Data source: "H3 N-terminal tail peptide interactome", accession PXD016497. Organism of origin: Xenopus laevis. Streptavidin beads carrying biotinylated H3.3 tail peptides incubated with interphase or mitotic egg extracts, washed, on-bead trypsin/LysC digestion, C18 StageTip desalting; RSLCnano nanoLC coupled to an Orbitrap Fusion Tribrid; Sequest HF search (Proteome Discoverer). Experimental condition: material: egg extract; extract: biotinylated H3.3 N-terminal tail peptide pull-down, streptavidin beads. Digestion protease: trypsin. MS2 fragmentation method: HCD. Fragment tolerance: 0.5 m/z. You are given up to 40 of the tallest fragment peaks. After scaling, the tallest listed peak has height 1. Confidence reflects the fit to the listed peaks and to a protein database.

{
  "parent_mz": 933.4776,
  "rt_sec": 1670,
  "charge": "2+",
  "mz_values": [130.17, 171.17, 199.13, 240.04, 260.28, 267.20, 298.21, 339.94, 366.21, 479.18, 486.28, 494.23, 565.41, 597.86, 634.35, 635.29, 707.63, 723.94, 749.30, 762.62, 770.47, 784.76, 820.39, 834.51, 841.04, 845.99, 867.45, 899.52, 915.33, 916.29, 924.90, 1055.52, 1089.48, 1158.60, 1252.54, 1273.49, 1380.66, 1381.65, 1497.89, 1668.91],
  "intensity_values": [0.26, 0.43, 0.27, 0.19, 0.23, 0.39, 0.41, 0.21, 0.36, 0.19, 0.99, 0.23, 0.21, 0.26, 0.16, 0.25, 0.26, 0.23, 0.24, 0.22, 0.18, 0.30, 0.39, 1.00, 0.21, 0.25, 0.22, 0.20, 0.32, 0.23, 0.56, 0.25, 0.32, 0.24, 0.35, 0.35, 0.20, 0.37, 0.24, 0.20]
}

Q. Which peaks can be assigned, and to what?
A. y2 +LK (260.28); y4 +PE (486.28); y9 (1158.60); y10 +D (1273.49); y12 +SH (1497.89); y12++ (749.30); y13++ +A (784.76); y14++ +V (834.51); b2 +VV (199.13); b3 +V (298.21); b10 (1089.48); b11 +Y (1252.54); b12 +K (1380.66); y1-NH3 (130.17); a2 (171.17); a6 (565.41)

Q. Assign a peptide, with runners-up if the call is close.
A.
1) VVVASHDSYMYKPELK | 0.99

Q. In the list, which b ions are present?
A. b2, b3, b10, b11 and b12.

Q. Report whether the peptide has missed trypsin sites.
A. None.

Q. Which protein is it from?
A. TRPM8 channel-associated factor homolog (LOC108711268, A0A1L8GZZ1), residues 263 to 278.